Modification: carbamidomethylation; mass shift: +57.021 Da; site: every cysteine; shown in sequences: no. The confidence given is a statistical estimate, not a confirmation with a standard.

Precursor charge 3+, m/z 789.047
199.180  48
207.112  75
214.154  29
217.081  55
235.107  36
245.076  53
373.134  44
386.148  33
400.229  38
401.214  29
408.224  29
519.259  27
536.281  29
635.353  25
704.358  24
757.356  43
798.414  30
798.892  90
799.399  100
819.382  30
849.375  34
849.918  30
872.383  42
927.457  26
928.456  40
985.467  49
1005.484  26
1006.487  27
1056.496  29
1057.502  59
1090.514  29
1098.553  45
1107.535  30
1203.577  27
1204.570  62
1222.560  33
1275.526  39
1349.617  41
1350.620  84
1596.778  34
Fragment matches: 757.356 y7+ | 872.383 y8+ | 985.467 y9+ | 1098.553 y10+ | 1596.778 y14+ | 798.892 y14++ | 235.107 b2+ | 849.375 b8-NH3+ | 207.112 a2+ | 386.148 int PCQ | 799.399 y14++ 13C
Best match: AYGTQFTPCQLLLDHANNSSK - very likely, 90%
Modified residues: only the fixed ones | Calculated monoisotopic mass: 2364.1168 Da | Share of listed intensity explained: 35% | Cleavages seen: 6 of 20 | Protein: Trifunctional enzyme subunit alpha, mitochondrial (Hadha, Q8BMS1) | Taxon: Mus musculus | Termini: one end was not made by the enzyme | Order taken from the database: A1-Y2, G3-T7, P8-L11, H15-K21

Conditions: Organism of origin: Mus musculus. Conditions of this sample: genotype: wild type. Proteolysis was carried out with trypsin. Recorded with HCD fragmentation (instrument: Q Exactive Plus).